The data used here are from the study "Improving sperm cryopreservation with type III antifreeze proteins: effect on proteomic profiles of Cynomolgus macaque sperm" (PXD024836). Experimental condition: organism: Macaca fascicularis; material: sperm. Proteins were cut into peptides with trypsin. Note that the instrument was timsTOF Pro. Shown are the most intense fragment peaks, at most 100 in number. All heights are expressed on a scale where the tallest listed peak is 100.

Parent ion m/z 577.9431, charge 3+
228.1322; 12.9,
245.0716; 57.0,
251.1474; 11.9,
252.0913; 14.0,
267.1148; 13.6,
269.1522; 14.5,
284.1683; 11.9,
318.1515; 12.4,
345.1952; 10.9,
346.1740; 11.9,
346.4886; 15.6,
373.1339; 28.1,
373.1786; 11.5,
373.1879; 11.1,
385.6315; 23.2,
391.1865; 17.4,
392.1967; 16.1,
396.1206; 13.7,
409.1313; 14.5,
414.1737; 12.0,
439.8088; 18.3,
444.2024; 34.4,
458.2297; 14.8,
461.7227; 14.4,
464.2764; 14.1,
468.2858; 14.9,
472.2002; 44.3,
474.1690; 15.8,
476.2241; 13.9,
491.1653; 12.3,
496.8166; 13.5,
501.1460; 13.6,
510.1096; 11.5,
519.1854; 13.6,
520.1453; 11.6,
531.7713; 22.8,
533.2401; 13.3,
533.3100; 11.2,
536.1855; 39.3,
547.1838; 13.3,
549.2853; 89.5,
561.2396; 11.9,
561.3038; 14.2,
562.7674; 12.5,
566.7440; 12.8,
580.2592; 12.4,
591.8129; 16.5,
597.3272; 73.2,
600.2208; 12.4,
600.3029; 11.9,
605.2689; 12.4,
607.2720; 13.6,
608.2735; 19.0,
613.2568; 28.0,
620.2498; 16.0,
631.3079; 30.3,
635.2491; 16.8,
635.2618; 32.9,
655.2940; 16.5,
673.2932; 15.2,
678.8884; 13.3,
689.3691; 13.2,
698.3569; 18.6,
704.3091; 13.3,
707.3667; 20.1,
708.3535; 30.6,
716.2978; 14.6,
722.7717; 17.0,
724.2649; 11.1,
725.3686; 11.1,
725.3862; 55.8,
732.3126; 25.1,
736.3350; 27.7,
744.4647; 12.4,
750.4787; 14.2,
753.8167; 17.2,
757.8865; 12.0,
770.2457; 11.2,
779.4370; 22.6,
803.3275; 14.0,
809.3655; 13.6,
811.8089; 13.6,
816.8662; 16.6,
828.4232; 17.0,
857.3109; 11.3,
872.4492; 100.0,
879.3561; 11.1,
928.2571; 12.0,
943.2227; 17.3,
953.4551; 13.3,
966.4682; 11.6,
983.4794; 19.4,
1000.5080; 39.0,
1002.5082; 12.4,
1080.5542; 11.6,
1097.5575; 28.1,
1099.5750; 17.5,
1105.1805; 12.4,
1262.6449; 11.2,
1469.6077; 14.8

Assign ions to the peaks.
y2	284.1683
y4	468.2858
y5	597.3272
y6	725.3862
y7	872.4492
y8	1000.5080
y9	1097.5575
y9 2+	549.2853
y13 2+	816.8662
b2	228.1322
b4	472.2002
b5	635.2618
b6	732.3126
y6-H2O	707.3667
y6-NH3	708.3535
y8-NH3	983.4794
a4	444.2024
int QDE	373.1339

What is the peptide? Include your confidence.
VQDEYPQFQEALHK (prob. 99%)

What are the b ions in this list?
b2, b4, b5 and b6.

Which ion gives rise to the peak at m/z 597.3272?
m/z 597.3272 corresponds to y5, i.e. the last 5 residues (EALHK), charge 1+.

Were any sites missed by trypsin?
Count: 0.